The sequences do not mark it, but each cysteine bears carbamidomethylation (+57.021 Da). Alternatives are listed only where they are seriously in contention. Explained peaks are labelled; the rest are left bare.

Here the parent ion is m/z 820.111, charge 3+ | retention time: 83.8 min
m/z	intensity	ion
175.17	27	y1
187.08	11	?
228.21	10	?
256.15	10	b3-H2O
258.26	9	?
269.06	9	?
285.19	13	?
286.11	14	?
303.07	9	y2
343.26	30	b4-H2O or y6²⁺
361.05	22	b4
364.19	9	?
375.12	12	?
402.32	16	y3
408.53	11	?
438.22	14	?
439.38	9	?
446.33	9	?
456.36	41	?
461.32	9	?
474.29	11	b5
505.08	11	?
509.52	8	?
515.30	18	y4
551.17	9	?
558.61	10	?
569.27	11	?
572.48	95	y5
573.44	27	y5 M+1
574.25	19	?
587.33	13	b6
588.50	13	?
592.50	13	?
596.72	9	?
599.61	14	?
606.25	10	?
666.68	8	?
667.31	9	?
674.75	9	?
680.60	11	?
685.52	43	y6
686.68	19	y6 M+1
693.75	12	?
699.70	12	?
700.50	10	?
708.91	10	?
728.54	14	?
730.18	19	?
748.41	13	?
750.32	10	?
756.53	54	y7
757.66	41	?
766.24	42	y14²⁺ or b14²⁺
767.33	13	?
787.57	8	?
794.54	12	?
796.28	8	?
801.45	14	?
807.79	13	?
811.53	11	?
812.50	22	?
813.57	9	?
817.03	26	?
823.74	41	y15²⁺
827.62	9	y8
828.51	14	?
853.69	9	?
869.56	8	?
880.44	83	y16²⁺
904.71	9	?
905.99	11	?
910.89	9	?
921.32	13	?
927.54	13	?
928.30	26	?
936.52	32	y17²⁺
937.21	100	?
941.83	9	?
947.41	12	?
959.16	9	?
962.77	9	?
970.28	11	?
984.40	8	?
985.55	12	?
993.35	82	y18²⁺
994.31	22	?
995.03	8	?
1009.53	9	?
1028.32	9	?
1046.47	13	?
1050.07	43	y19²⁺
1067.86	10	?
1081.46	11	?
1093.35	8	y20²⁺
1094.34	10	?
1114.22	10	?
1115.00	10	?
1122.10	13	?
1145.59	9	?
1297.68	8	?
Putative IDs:
#1 DTGSLILIDRETTDTAALGLVQR, 0.99
Mods: none | Intensity explained: 41% | Protein match: Sulfate adenylyltransferase subunit 1 (cysN, A9W4X1) | Protein positions: 410-432 | Species: Methylorubrum extorquens | Neutral mass: 2457.311 Da

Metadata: Sample from Methylorubrum extorquens PA1. Recorded for this sample: strain: PA1; material: bacterial cells. Protease for the digest: trypsin. Recorded with HCD fragmentation (instrument: Orbitrap Fusion). Fragment m/z values are accurate only to about 0.5.